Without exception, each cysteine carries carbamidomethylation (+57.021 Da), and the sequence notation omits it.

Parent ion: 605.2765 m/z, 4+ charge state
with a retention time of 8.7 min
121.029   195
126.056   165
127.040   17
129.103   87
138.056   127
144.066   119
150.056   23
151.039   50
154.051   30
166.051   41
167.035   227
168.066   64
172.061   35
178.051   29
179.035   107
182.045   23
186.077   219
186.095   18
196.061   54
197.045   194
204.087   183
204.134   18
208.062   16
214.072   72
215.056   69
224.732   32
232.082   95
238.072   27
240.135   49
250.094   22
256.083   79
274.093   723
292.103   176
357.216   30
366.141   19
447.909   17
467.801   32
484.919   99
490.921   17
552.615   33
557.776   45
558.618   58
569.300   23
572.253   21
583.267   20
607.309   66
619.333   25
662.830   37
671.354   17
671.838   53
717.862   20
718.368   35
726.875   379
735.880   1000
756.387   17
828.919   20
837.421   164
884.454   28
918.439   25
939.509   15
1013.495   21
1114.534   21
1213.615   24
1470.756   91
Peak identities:
y1-H2O+ 129.103
ox HexNAc fragment 138.056
ox HexNAc fragment 144.066
ox HexNAc-2H2O 168.066
ox HexNAc-H2O 186.077
ox HexNAc 204.087
y2+ 204.134
b2-H2O+ 240.135
ox NeuAc-H2O 274.093
ox NeuAc 292.103
b3+ 357.216
ox HexHexNAc 366.141
y11+++ 447.909
Y0+++ 490.921
y9++ 557.776
Y1+++ 558.618
b5-H2O+ 569.300
y10++ 607.309
y5+ 619.333
b11++ 662.830
y11++ 671.354
Y0++ 735.880
y6+ 756.387
Y1++ 837.421
y7+ 884.454
y8+ 1013.495
y9+ 1114.534
y10+ 1213.615
Y0+ 1470.756
Best match: EKVT[Glycan:O-HexNAc1Hex1NeuAc2]EQHRQMGK [very likely, 90%]
PTMs: O-linked sugar of composition HexNAc1Hex1NeuAc2 on T4
Elemental formula: C96H160N24O46S
Calculated mass: 2417.0639 Da
Precursor error: +5.4 ppm
Matched intensity: 60%
From protein: Insulin-like growth factor-binding protein 2 (IGFBP2, P18065)
Residues: 193-204
Taxon: Homo sapiens
Precursor neutral mass: 2417.077 Da

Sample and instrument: The specimen is from Homo sapiens. Sample conditions: material: conditioned medium; extract: GFP-trap immunoprecipitation after DTBP cross-linking. The enzyme used for digestion was trypsin. MS/MS on Q Exactive HF, fragmentation by HCD.